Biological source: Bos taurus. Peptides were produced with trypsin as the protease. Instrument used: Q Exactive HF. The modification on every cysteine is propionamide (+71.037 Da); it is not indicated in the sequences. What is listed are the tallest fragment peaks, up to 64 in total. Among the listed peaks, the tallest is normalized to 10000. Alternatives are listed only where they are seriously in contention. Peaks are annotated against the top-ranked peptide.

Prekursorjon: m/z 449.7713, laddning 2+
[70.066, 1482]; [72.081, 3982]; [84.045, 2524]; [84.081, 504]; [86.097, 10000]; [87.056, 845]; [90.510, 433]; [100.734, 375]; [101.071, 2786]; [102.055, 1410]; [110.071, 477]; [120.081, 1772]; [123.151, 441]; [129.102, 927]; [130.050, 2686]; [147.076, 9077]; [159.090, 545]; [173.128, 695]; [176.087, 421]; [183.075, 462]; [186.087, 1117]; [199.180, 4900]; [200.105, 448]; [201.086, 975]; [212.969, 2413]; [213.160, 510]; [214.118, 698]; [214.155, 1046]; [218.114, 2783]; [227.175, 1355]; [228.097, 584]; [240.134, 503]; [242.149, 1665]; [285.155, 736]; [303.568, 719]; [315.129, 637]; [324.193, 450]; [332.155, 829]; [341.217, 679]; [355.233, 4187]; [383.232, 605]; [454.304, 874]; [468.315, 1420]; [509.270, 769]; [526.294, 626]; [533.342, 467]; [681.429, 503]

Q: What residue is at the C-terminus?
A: Glutamine (Q).

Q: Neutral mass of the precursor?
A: It comes to 897.528 Da, via (m/z − 1.00728) × 2.

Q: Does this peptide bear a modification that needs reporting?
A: Modifications to report: none.

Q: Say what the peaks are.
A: 147.076 y1 +Q | 218.114 y2 +A | 332.155 y3 +N | 227.175 b2 +LI | 355.233 b3 +Q | 468.315 b4 +L | 681.429 b6 +VN | 130.050 y1-NH3 | 201.086 y2-NH3 | 315.129 y3-NH3 | 199.180 a2 | 186.087 internal-NA | 213.160 internal-LV | 214.118 internal-VN | 214.155 internal-IQ-CO | 242.149 internal-IQ | 285.155 internal-VNA | 341.217 internal-QLV | 454.304 internal-IQLV | 72.081 imm. V | 84.045 imm. Q-NH3 | 86.097 imm. L/I | 87.056 imm. N | 101.071 imm. Q

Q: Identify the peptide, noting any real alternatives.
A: LIQLVNAQ (prob. 0.99)

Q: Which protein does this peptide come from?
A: Lysosomal alpha-mannosidase (MAN2B1, Q29451), residues 336 to 343.

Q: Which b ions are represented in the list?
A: b2, b3, b4 and b6.

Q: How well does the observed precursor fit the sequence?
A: Calculated m/z 449.7715 implies an error of -0.4 ppm.

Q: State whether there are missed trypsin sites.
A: Zero.